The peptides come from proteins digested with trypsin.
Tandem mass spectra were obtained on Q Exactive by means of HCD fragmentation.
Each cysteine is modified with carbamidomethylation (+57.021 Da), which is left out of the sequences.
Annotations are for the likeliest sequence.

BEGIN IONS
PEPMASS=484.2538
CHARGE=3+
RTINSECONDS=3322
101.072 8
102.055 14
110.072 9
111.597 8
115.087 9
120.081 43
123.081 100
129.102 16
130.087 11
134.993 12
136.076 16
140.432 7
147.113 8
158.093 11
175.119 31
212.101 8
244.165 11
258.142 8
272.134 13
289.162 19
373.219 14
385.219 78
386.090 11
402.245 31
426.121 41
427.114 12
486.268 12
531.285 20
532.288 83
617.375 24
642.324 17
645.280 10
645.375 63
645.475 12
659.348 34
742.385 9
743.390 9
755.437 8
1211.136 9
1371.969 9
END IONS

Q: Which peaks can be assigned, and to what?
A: immonium Q 101.07, immonium E 102.06, immonium F 120.08, y1-NH3 158.09, y1 175.12, y2-NH3 272.13, y2 289.16, b3 385.22, y3 402.25, y4 531.29, b4 532.29, a5 617.38, y5-NH3 642.32, b5 645.38, y5 659.35, y6-CH4SO 742.39

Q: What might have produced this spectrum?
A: RLDFLM[+15.9949]QELNR [99%]

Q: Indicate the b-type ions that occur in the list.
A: b3, b4 and b5.

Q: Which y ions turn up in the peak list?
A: y1, y2, y3, y4 and y5.